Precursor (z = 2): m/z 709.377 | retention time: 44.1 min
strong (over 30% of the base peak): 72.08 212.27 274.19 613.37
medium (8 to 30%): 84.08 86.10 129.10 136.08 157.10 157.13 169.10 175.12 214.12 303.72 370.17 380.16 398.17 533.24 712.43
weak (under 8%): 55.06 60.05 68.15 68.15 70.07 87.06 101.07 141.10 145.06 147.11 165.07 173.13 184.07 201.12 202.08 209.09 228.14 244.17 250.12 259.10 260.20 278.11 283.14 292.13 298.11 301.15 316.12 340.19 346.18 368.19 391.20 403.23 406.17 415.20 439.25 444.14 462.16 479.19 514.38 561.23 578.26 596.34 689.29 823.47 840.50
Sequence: VGGSNYQVPIEVR
Certainty: 99%
Chemical formula: C62H100N18O20
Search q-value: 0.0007
Taxon: Fructobacillus tropaeoli
Order not fixed by the main ion series: V1-G2, P9-I10
Fragment assignments:
613.37,y5
72.08,V immonium
274.19,y2
86.10,L/I immonium
712.43,y6
175.12,y1
129.10,a2
398.17,b5-17
157.10,b2
136.08,Y immonium
214.12,b3
202.08,int. SN
561.23,b6-17
403.23,y3
578.26,b6
292.13,int. YQ
87.06,N immonium
415.20,b5
689.29,b7-17
840.50,y7
406.17,int. NYQ
283.14,b4-18
259.10,int. GSN
250.12,int. NY-28
316.12,int. GGSN
596.34,y5-17
301.15,b4
391.20,int. YQV
70.07,P immonium
439.25,int. VPIE
340.19,int. PIE
184.07,int. SN-18
60.05,S immonium
101.07,Q immonium
228.14,int. QV
145.06,int. GS
823.47,y7-17
278.11,int. NY

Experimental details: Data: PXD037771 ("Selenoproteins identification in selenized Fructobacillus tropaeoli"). The sample was taken from Fructobacillus tropaeoli. Recorded for this sample: strain: CRL 2034; material: cell-free extract; medium: MRSf; time: 24 h growth; extract: size-exclusion chromatography selenium peak fraction, trypsin digest. Digestion protease: trypsin. Fragment spectra were generated by HCD and measured on Q Exactive HF.